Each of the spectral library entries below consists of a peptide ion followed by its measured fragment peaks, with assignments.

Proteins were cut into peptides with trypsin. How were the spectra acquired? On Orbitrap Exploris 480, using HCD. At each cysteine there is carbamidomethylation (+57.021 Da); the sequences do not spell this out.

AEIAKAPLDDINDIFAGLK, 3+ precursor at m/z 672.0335
'102.055','14' [imm(E)]
'120.081','10' [imm(F)]
'129.102','30' [y1-H2O+]
'147.113','11' [y1+]
'155.081','12'
'169.133','20'
'171.149','13'
'173.092','63' [a2+]
'183.149','5'
'197.128','41'
'199.145','6'
'200.139','17' [int. AK]
'201.087','72' [b2+]
'201.122','14' [int. LD-CO]
'207.114','7'
'228.134','8' [int. IN]
'229.118','6' [int. LD]
'230.077','6' [int. ND]
'284.137','6'
'289.161','7'
'310.212','11'
'313.223','7' [int. IAK]
'314.172','15' [b3+]
'317.220','13' [y3+]
'343.160','5' [int. DIN]
'384.260','18' [int. IAKA]
'385.208','9' [b4+]
'388.255','17' [y4+]
'513.307','8' [b5+]
'535.323','35' [y5+]
'584.340','28' [b6+]
'596.342','6'
'597.366','9'
'640.331','8'
'648.408','23' [y6+]
'711.365','13'
'715.875','6' [y13++]
'716.393','5'
'751.414','6'
'751.926','17'
'752.430','46'
'752.931','48'
'763.434','38' [y7+]
'808.974','11'
'809.476','20'
'824.451','19'
'828.453','6'
'829.457','10'
'830.458','15'
'850.963','7' [y16++]
'858.492','7'
'860.448','13' [y8-NH3+]
'877.477','100' [y8+]
'888.443','10'
'907.035','10'
'907.527','32'
'909.512','7' [b9+]
'930.500','6'
'990.560','9' [y9+]
'1003.524','6'
'1024.531','65' [b10+]
'1105.588','8' [y10+]
'1220.619','10' [y11+]
'1430.752','21' [y13+]
Certainty: 0.99

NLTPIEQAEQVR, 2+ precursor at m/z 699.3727
'102.055','2' [imm(E)]
'110.071','2'
'120.080','2'
'129.102','5'
'136.075','1'
'147.113','4'
'171.112','1' [int. TP-CO]
'175.119','5' [y1+]
'183.114','2'
'183.149','8' [int. PI-CO]
'185.164','7'
'199.108','1' [int. TP]
'200.139','23' [a2+]
'211.107','4' [b2-NH3+]
'211.144','4' [int. PI]
'213.159','2'
'215.139','3' [int. LT]
'228.134','39' [b2+]
'243.133','1' [int. IE]
'246.180','4'
'267.144','2'
'268.165','2'
'270.144','2'
'274.187','2' [y2+]
'294.180','1'
'295.130','2'
'311.172','2' [b3-H2O+]
'312.155','4' [b3-NH3+]
'329.182','19' [b3+]
'340.185','3' [int. PIE]
'402.243','2' [y3+]
'468.244','1' [int. PIEQ]
'489.267','4'
'506.281','1'
'524.283','2'
'531.289','4' [y4+]
'535.285','22' [y9++]
'576.802','4' [y10-H2O++]
'585.808','10' [y10++]
'602.326','6' [y5+]
'603.320','1'
'637.366','2'
'638.347','1'
'681.364','1'
'689.879','1'
'690.377','4'
'718.375','2'
'730.383','9' [y6+]
'760.419','4'
'841.416','1' [y7-H2O+]
'859.425','20' [y7+]
'865.391','2'
'873.502','3'
'908.524','1'
'910.502','2'
'972.508','6' [y8+]
'1010.556','2'
'1052.532','1' [y9-NH3+]
'1069.562','100' [y9+]
'1120.523','2'
'1126.595','2'
'1151.609','2'
'1170.610','16' [y10+]
'1184.526','4'
Certainty: 0.99

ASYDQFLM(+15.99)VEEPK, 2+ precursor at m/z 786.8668
'101.071','3' [imm(Q)]
'110.071','2'
'120.081','5' [imm(F)]
'129.102','6' [y1-H2O+]
'131.081','2' [a2+]
'136.076','31' [imm(Y)]
'143.118','3'
'147.112','3' [y1+]
'159.076','4' [b2+]
'173.128','2'
'175.119','12'
'193.097','3'
'201.123','5'
'217.134','2'
'221.092','4'
'223.107','3'
'244.093','2'
'244.165','18' [y2+]
'251.103','3'
'263.105','5'
'279.097','4'
'292.127','3'
'304.129','4' [b3-H2O+]
'355.198','8' [y3-H2O+]
'360.154','7'
'366.128','3' [int. SYD]
'373.207','7' [y3+]
'387.187','2'
'407.156','2' [int. YDQ]
'437.165','3' [b4+]
'500.269','5'
'502.250','4' [y4+]
'559.355','100'
'601.321','6' [y5+]
'608.840','6'
'613.353','3'
'666.360','4'
'684.350','2'
'743.438','3'
'748.356','8' [y6+]
'749.345','3'
'765.346','2'
'769.478','3'
'770.445','8'
'777.855','2' [parent-H2O++]
'797.441','3' [y7-CH4SO+]
'861.440','11' [y7+]
'862.470','16'
'871.491','8'
'879.381','2'
'942.524','3'
'944.501','4' [y8-CH4SO+]
'990.550','3'
'1008.506','11' [y8+]
'1010.492','3'
'1089.520','3'
'1094.550','2'
'1108.456','2'
'1119.563','3'
'1136.564','5' [y9+]
'1187.594','3' [y10-CH4SO+]
'1216.673','10'
'1251.599','7' [y10+]
'1285.632','3'
Certainty: 0.99

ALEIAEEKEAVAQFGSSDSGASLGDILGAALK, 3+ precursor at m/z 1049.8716
'120.081','27' [imm(F)]
'132.296','17'
'157.133','20' [a2+]
'171.113','19' [int. AV]
'177.077','18'
'185.128','47' [b2+]
'218.624','17'
'237.090','24'
'243.443','17'
'314.170','57' [b3+]
'331.233','22' [y3+]
'459.290','38' [y5+]
'498.294','19' [b5+]
'572.374','43' [y6+]
'628.345','21' [y14-NH3++]
'757.366','24'
'764.496','19'
'857.509','100' [y9+]
'970.588','39' [y10+]
'1013.524','23' [b9+]
'1051.515','25'
'1057.615','92' [y11+]
'1084.557','34' [b10+]
'1128.659','24' [y12+]
'1183.625','57' [b11+]
'1184.620','63' [b11+ isotope]
'1185.666','71' [y13+]
'1187.704','22'
'1202.387','21'
'1255.664','28'
'1272.705','37' [y14+]
'1299.744','25'
'1382.701','30' [b13+]
'1387.735','30' [y15+]
'1388.736','35' [y15+ isotope]
'1618.802','26' [y18+]
'2198.159','23'
'2451.074','24'
Certainty: 0.99

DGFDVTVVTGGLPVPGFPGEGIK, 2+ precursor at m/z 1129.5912
'107.017','4'
'213.642','8'
'389.146','6'
'417.135','9' [b4-H2O+]
'435.150','17' [b4+]
'491.854','6'
'534.219','19' [b5+]
'600.335','48' [y6+]
'617.253','20' [b6-H2O+]
'618.269','5'
'635.268','13' [b6+]
'716.325','34' [b7-H2O+]
'734.334','23' [b7+]
'786.404','8' [y8-H2O+]
'833.405','10' [b8+]
'901.474','100' [y9+]
'1030.487','8' [b11-H2O+]
'1048.489','6' [b11+]
'1049.494','8' [b11+ isotope]
'1097.593','66' [y11+]
'1143.594','7'
'1161.564','8' [b12+]
'1267.693','12' [y13+]
'1324.716','25' [y14+]
'1425.749','28' [y15+]
'1426.769','29'
'1524.838','22' [y16+]
'1525.850','23' [y16+ isotope]
'1624.912','9'
'1725.954','9'
Certainty: 0.99